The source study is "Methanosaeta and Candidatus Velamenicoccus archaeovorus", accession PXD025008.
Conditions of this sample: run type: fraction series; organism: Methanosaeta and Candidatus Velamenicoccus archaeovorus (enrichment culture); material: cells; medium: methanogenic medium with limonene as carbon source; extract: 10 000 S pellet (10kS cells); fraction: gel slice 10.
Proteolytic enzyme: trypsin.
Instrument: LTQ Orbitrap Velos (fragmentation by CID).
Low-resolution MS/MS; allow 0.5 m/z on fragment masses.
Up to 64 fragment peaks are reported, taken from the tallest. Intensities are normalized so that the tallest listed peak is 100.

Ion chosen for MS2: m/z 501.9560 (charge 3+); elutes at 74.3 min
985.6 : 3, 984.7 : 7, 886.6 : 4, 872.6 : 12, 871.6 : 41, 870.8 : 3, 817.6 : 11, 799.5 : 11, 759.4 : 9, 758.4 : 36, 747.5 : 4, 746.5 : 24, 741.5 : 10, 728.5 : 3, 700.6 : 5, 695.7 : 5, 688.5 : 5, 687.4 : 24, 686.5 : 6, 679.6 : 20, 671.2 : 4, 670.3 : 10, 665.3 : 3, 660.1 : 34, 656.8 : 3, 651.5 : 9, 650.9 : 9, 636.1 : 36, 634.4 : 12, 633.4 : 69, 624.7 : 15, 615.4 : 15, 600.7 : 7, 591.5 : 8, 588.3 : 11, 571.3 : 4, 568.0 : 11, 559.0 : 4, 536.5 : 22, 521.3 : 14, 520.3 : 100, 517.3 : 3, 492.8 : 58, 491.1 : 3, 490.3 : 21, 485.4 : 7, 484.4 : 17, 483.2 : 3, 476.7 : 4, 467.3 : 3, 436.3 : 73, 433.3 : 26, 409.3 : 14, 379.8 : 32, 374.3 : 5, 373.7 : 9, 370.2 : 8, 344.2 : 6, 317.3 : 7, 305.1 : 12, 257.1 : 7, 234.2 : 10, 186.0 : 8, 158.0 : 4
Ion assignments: y2 at 234.2 | y3 at 305.1 | y4 at 433.3 | y5 at 520.3 | y6 at 633.4 | y6^2 at 317.3 | y7 at 746.5 | y7^2 at 373.7 | y8 at 817.6 | y8^2 at 409.3 | y11^2 at 568.0 | y12^2 at 624.7 | y13^2 at 660.1 | y14^2 at 695.7 | b2 at 186.0 | b3 at 257.1 | b4 at 370.2 | b5 at 517.3 | b6 at 588.3 | b7 at 687.4 | b7^2 at 344.2 | b8 at 758.4 | b8^2 at 379.8 | b9 at 871.6 | b9^2 at 436.3 | b10 at 984.7 | b10^2 at 492.8 | b11^2 at 536.5 | b13^2 at 636.1 | b14^2 at 679.6 | y7-H2O at 728.5 | y8-H2O at 799.5 | y14-H2O^2 at 686.5 | b6-NH3 at 571.3 | b12-H2O^2 at 591.5 | a2 at 158.0 | y6-H2O or y12-H2O^2 at 615.4 | y5+i at 521.3 | y6+i at 634.4 | b7+i at 688.5 | y7+i at 747.5 | b8+i at 759.4 | b9+i at 872.6 | b10+i at 985.6
Plausible peptides:
1) NAALFAVALLSQASK 0.99
PTMs: none; Formula: C68H114N18O20; Theoretical neutral mass: 1502.8457 Da; Precursor error: +0.3 ppm; Share of listed intensity explained: 86%; Bond coverage: 14 of 14; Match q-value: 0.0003; Stretches of unproven order: none